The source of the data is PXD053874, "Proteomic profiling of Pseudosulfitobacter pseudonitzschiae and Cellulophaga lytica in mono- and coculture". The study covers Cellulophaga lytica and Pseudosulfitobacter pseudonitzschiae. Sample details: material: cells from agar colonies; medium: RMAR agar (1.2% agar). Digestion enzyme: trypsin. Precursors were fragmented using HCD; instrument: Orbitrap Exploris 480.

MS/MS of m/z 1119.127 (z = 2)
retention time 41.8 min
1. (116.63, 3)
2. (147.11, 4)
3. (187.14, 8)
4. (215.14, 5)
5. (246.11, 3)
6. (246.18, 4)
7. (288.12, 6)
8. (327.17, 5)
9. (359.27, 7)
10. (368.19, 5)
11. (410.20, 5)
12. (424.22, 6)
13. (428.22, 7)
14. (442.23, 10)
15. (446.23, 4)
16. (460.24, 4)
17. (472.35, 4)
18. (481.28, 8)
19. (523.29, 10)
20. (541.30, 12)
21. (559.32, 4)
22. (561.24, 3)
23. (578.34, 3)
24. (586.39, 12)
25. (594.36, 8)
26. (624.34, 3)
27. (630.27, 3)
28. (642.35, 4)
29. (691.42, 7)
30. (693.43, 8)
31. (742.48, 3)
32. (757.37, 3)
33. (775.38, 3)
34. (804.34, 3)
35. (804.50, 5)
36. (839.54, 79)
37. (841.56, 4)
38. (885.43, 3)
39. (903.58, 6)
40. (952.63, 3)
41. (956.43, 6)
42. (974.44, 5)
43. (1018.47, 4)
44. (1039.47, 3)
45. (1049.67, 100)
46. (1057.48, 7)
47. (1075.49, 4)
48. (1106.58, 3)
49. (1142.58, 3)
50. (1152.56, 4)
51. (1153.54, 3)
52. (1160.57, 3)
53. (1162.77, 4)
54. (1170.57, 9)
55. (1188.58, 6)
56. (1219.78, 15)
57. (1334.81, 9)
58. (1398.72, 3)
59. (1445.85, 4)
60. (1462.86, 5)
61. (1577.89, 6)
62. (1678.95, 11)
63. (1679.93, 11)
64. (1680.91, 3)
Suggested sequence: TISGTVTDQDGLPLPGVNILVK [0.95]; alternatively TISGTVTDQDGIPLPGVNILVK [0.05]
Mods: none; Monoisotopic mass: 2236.2315 Da; Explained intensity: 74%; Bonds covered: 17 of 21; Measured neutral mass: 2236.239 Da
Peak annotations under the best match: 147.11 [y1], 187.14 [a2], 215.14 [b2], 246.11 [SGT internal], 246.18 [y2], 359.27 [y3], 368.19 [PGVN internal], 442.23 [b5-H2O], 460.24 [b5], 472.35 [y4], 481.28 [PGVNI internal], 541.30 [b6-H2O], 586.39 [y5], 594.36 [PGVNIL internal], 642.35 [b7-H2O], 742.48 [y7], 757.37 [b8-H2O], 775.38 [b8], 839.54 [y8], 885.43 [b9-H2O], 952.63 [y9], 1018.47 [b10], 1049.67 [y10], 1057.48 [b11-H2O], 1075.49 [b11], 1160.57 [a12], 1162.77 [y11], 1170.57 [b12-H2O], 1188.58 [b12], 1219.78 [y12], 1334.81 [y13], 1398.72 [b14], 1445.85 [y14-NH3], 1462.86 [y14], 1577.89 [y15], 1678.95 [y16]